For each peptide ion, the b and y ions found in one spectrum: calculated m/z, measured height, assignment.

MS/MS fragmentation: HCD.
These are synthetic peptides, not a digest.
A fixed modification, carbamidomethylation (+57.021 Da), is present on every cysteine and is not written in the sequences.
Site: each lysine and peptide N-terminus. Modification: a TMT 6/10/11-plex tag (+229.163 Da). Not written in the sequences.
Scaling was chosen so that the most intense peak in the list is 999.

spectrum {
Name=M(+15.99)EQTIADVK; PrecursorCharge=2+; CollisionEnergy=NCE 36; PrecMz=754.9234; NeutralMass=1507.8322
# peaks
mass=376.28 rel_int=370 ann=y1
mass=377.21 rel_int=80 ann=b1
mass=475.34 rel_int=999 ann=y2
mass=506.25 rel_int=50 ann=b2
mass=590.37 rel_int=210 ann=y3
mass=634.31 rel_int=40 ann=b3
mass=661.41 rel_int=310 ann=y4
mass=735.35 rel_int=60 ann=b4
mass=774.49 rel_int=190 ann=y5
mass=848.44 rel_int=40 ann=b5
mass=875.54 rel_int=170 ann=y6
mass=919.48 rel_int=20 ann=b6
mass=1003.60 rel_int=100 ann=y7
mass=1034.50 rel_int=100 ann=b7
mass=1132.64 rel_int=130 ann=y8
}

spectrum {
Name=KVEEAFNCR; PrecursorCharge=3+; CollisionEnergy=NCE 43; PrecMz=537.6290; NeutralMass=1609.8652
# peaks
mass=175.12 rel_int=669 ann=y1
mass=294.22 rel_int=470 ann=b1++
mass=335.15 rel_int=180 ann=y2
mass=343.75 rel_int=200 ann=b2++
mass=408.27 rel_int=519 ann=b3++
mass=449.19 rel_int=120 ann=y3
mass=472.79 rel_int=999 ann=b4++
mass=508.31 rel_int=909 ann=b5++
mass=581.85 rel_int=220 ann=b6++
mass=587.43 rel_int=50 ann=b1
mass=596.26 rel_int=110 ann=y4
mass=638.87 rel_int=180 ann=b7++
mass=667.30 rel_int=290 ann=y5
mass=686.50 rel_int=10 ann=b2
mass=718.88 rel_int=100 ann=b8++
mass=796.34 rel_int=190 ann=y6
mass=815.54 rel_int=20 ann=b3
mass=925.38 rel_int=130 ann=y7
mass=944.58 rel_int=40 ann=b4
mass=1015.62 rel_int=40 ann=b5
mass=1024.45 rel_int=170 ann=y8
}

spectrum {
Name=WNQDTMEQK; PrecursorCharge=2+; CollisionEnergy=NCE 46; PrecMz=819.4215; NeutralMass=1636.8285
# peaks
mass=376.28 rel_int=619 ann=y1
mass=416.25 rel_int=729 ann=b1
mass=504.33 rel_int=330 ann=y2
mass=530.29 rel_int=400 ann=b2
mass=633.38 rel_int=150 ann=y3
mass=658.35 rel_int=170 ann=b3
mass=764.42 rel_int=120 ann=y4
mass=773.38 rel_int=999 ann=b4
mass=865.47 rel_int=90 ann=y5
mass=874.43 rel_int=220 ann=b5
}

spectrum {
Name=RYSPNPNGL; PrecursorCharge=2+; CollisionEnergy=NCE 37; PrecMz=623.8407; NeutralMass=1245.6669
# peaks
mass=132.10 rel_int=40 ann=y1
mass=189.12 rel_int=80 ann=y2
mass=303.17 rel_int=90 ann=y3
mass=367.21 rel_int=30 ann=b4++
mass=386.27 rel_int=140 ann=b1
mass=400.22 rel_int=460 ann=y4
mass=424.23 rel_int=999 ann=b5++
mass=472.76 rel_int=549 ann=b6++
mass=514.26 rel_int=20 ann=y5
mass=529.78 rel_int=859 ann=b7++
mass=549.33 rel_int=40 ann=b2
mass=558.29 rel_int=450 ann=b8++
mass=611.31 rel_int=40 ann=y6
mass=636.37 rel_int=140 ann=b3
mass=698.35 rel_int=20 ann=y7
mass=733.42 rel_int=40 ann=b4
mass=847.46 rel_int=869 ann=b5
mass=944.52 rel_int=10 ann=b6
mass=1058.56 rel_int=40 ann=b7
mass=1115.58 rel_int=20 ann=b8
}

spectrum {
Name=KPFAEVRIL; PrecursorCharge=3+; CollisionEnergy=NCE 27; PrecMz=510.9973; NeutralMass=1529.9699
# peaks
mass=132.10 rel_int=30 ann=y1
mass=245.19 rel_int=40 ann=y2
mass=294.22 rel_int=999 ann=b1++
mass=342.74 rel_int=10 ann=b2++
mass=416.28 rel_int=70 ann=b3++
mass=451.80 rel_int=70 ann=b4++
mass=472.78 rel_int=200 ann=y8++
mass=500.36 rel_int=350 ann=y4
mass=516.32 rel_int=919 ann=b5++
mass=565.85 rel_int=50 ann=b6++
mass=587.43 rel_int=120 ann=b1
mass=629.40 rel_int=20 ann=y5
mass=700.44 rel_int=40 ann=y6
mass=847.50 rel_int=20 ann=y7
mass=944.56 rel_int=280 ann=y8
}

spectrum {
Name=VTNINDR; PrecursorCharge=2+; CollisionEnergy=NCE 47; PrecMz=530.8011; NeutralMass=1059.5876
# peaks
mass=175.12 rel_int=999 ann=y1
mass=290.15 rel_int=50 ann=y2
mass=329.24 rel_int=210 ann=b1
mass=404.19 rel_int=50 ann=y3
mass=430.29 rel_int=180 ann=b2
mass=544.33 rel_int=430 ann=b3
mass=631.32 rel_int=30 ann=y5
mass=657.41 rel_int=80 ann=b4
mass=732.36 rel_int=110 ann=y6
}

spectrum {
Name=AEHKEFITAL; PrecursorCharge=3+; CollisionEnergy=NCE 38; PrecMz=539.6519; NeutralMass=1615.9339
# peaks
mass=132.10 rel_int=203 ann=y1
mass=203.14 rel_int=187 ann=y2
mass=284.16 rel_int=250 ann=b3++
mass=301.21 rel_int=31 ann=b1
mass=304.19 rel_int=31 ann=y3
mass=430.25 rel_int=219 ann=b2
mass=462.79 rel_int=328 ann=b4++
mass=527.31 rel_int=889 ann=b5++
mass=567.31 rel_int=31 ann=b3
mass=600.84 rel_int=999 ann=b6++
mass=657.38 rel_int=296 ann=b7++
mass=707.91 rel_int=109 ann=b8++
mass=743.43 rel_int=31 ann=b9++
}

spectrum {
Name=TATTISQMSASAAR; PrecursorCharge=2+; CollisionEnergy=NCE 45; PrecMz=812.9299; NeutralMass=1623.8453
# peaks
mass=175.12 rel_int=999 ann=y1
mass=246.16 rel_int=120 ann=y2
mass=317.19 rel_int=100 ann=y3
mass=331.22 rel_int=669 ann=b1
mass=402.26 rel_int=500 ann=b2
mass=404.23 rel_int=110 ann=y4
mass=411.20 rel_int=50 ann=y8++
mass=475.26 rel_int=80 ann=y5
mass=503.30 rel_int=460 ann=b3
mass=562.29 rel_int=90 ann=y6
mass=604.35 rel_int=789 ann=b4
mass=693.33 rel_int=100 ann=y7
mass=717.43 rel_int=300 ann=b5
mass=804.47 rel_int=210 ann=b6
mass=908.43 rel_int=80 ann=y9
mass=932.53 rel_int=130 ann=b7
mass=1021.51 rel_int=70 ann=y10
mass=1122.56 rel_int=50 ann=y11
mass=1223.60 rel_int=40 ann=y12
mass=1294.64 rel_int=40 ann=y13
}

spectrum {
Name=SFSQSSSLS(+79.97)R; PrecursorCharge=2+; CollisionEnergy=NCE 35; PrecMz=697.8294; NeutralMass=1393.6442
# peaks
mass=175.12 rel_int=999 ann=y1
mass=317.20 rel_int=869 ann=b1
mass=464.27 rel_int=440 ann=b2
mass=551.30 rel_int=370 ann=b3
mass=679.36 rel_int=729 ann=b4
mass=766.39 rel_int=559 ann=b5
mass=853.43 rel_int=390 ann=b6
mass=940.46 rel_int=529 ann=b7
}

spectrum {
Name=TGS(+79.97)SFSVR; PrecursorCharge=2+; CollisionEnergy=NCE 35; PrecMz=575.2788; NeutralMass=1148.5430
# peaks
mass=175.12 rel_int=999 ann=y1
mass=274.19 rel_int=190 ann=y2
mass=331.22 rel_int=130 ann=b1
mass=361.22 rel_int=200 ann=y3
mass=388.24 rel_int=50 ann=b2
mass=508.29 rel_int=230 ann=y4
mass=555.24 rel_int=20 ann=b3
mass=595.32 rel_int=360 ann=y5
mass=642.27 rel_int=20 ann=b4
mass=789.34 rel_int=40 ann=b5
mass=975.44 rel_int=10 ann=b7
}